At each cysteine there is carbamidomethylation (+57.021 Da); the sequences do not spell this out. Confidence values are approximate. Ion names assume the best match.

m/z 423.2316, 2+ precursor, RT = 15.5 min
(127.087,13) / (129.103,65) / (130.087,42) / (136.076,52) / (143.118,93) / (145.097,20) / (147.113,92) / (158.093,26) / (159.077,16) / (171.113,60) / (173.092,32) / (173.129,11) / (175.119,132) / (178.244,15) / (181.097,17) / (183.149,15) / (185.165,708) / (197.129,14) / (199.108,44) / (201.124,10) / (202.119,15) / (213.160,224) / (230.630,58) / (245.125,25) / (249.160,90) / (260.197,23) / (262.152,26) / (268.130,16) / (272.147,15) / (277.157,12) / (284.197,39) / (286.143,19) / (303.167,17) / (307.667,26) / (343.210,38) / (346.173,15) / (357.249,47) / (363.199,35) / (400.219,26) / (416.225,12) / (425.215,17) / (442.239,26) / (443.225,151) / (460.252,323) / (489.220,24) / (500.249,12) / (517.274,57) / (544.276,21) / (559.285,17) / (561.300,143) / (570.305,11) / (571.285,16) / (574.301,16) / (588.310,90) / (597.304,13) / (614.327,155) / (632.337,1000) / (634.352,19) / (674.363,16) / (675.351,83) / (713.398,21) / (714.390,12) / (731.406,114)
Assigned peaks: 129.103 (y1-18) | 130.087 (y1-17) | 143.118 (a2) | 147.113 (y1) | 171.113 (b2) | 260.197 (y2) | 357.249 (y3) | 489.220 (b5) | 500.249 (y4-17) | 517.274 (y4) | 574.301 (y5) | 675.351 (y6)
Best candidate: AVTGCPIK (confidence 90%)
Mods: only the fixed ones; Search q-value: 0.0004; Observed mass: 844.449 Da

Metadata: The sample was sourced from Moorella thermoacetica ATCC 39073. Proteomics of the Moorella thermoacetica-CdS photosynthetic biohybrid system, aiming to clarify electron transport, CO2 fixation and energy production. Conditions of this sample: strain: ATCC 39073. Protein cleavage by trypsin. Note that the data were acquired on Orbitrap Fusion Lumos with HCD fragmentation.